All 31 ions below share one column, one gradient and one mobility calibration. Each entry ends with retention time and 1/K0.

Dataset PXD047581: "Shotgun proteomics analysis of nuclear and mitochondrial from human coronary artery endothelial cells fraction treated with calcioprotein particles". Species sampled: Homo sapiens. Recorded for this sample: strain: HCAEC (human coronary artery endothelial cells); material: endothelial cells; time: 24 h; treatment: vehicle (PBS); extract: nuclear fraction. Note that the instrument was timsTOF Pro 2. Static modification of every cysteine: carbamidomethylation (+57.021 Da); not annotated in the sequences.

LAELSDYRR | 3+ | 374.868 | 12.9 min | 0.715
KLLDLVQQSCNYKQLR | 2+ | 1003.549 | 27.4 min | 1.221
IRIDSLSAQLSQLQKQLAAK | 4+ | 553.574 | 43.9 min | 0.820
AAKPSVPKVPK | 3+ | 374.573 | 9.3 min | 0.764
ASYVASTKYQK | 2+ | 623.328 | 8.4 min | 0.966
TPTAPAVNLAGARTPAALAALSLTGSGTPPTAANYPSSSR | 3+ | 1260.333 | 45.0 min | 1.186
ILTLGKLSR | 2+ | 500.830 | 20.0 min | 0.873
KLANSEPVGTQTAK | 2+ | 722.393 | 8.6 min | 0.987
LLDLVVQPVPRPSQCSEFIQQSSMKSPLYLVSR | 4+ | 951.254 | 47.1 min | 1.007
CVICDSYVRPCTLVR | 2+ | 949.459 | 28.2 min | 1.163
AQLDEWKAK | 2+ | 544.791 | 12.0 min | 0.897
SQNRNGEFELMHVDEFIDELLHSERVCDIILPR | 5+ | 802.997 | 52.1 min | 0.985
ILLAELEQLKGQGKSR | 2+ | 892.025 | 28.3 min | 1.159
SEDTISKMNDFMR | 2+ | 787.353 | 25.3 min | 1.020
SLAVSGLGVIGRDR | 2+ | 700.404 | 27.6 min | 1.051
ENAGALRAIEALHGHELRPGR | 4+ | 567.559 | 22.5 min | 0.857
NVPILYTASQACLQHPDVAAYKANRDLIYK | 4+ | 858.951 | 36.3 min | 1.054
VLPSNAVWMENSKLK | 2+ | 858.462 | 27.8 min | 1.168
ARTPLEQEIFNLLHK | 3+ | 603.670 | 44.2 min | 0.853
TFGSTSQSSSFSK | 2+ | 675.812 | 12.4 min | 0.953
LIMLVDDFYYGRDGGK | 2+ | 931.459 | 42.3 min | 1.160
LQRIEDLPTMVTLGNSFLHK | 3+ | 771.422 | 44.1 min | 1.039
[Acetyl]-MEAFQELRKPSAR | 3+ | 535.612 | 28.9 min | 0.775
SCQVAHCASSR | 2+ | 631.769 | 7.0 min | 0.936
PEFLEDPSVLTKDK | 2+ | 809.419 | 30.5 min | 1.068
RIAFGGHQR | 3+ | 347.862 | 7.6 min | 0.715
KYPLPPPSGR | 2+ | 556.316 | 12.0 min | 0.854
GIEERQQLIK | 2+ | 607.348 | 12.4 min | 0.936
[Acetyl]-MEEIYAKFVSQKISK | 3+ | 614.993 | 43.7 min | 0.875
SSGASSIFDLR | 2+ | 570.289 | 30.9 min | 0.886
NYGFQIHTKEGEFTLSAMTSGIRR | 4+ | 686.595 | 35.1 min | 0.951